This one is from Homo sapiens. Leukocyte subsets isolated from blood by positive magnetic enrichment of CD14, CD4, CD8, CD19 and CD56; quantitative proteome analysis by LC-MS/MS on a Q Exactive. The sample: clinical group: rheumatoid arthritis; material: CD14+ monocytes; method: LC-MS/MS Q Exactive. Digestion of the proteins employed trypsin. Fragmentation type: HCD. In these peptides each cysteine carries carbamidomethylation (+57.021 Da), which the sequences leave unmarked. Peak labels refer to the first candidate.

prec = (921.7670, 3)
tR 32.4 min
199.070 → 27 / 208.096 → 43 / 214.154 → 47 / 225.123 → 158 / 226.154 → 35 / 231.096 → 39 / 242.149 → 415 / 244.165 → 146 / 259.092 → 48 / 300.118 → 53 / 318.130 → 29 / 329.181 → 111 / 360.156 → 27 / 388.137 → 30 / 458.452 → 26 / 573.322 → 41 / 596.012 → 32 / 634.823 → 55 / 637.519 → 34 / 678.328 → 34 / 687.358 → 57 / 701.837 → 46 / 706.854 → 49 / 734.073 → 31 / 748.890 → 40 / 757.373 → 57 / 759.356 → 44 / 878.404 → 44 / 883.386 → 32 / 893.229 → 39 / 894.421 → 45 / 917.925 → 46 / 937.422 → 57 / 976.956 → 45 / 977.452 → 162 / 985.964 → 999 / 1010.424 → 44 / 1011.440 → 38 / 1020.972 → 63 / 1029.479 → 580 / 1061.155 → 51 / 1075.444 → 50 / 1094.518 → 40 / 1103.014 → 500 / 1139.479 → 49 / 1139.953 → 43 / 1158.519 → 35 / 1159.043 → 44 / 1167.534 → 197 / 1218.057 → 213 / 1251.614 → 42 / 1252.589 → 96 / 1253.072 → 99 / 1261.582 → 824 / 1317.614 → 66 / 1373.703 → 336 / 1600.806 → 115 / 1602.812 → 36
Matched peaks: 985.964 y20++, 1261.582 y25++, 1029.479 y21++, 1103.014 y22++, 242.149 b2+, 1218.057 y24++, 1167.534 y23++, 977.452 b9+, 225.123 b2-NH3+, 329.181 b3+, 1253.072 y25-NH3++, 1020.972 y21-NH3++, 757.373 y15++, 634.823 y12++, 300.118 int. STE-H2O, 706.854 y14++, 214.154 a2+, 976.956 y20-H2O++, 1251.614 y12-NH3+, 573.322 y5+, 231.096 int. TE, 1158.519 y23-H2O++, 318.130 int. STE
Call: LQSTEFSPSGSETGSPGLQNGEGQRGR, 90%
Modified residues: none
Error: -2.3 ppm
Intensity explained: 71%
Protein match: Dematin (DMTN, Q08495)
Organism: Homo sapiens